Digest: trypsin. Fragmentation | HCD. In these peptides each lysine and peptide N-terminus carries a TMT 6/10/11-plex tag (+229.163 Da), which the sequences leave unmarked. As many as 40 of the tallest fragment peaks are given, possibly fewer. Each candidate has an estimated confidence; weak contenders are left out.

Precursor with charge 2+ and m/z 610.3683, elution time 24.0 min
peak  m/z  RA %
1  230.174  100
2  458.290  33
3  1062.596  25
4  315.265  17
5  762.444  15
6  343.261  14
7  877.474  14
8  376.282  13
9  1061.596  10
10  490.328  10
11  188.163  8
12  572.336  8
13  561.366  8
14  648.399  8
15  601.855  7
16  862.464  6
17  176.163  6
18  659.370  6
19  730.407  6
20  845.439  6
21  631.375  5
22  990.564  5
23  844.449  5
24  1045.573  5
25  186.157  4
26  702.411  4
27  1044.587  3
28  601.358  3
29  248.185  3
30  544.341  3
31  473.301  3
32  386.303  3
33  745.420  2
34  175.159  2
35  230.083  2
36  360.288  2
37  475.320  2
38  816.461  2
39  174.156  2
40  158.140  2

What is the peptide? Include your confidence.
IDNSANK
Confidence: 0.90
Other contenders: none in contention

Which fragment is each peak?
376.282 (y(1)); 490.328 (y(2)); 561.366 (y(3)); 648.399 (y(4)); 762.444 (y(5)); 877.474 (y(6)); 343.261 (b(1)); 458.290 (b(2)); 572.336 (b(3)); 659.370 (b(4)); 730.407 (b(5)); 844.449 (b(6)); 473.301 (y(2)-17); 631.375 (y(4)-17); 745.420 (y(5)-17); 315.265 (a(1)); 544.341 (a(3)); 702.411 (a(5)); 816.461 (a(6)); 601.358 (p-18^2+); 601.855 (p-17^2+); 230.083 (int(DN)); 230.174 (intact tag)

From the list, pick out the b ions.
b1, b2, b3, b4, b5 and b6.

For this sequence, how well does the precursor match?
Calculated m/z 610.3560 implies an error of +20.2 ppm.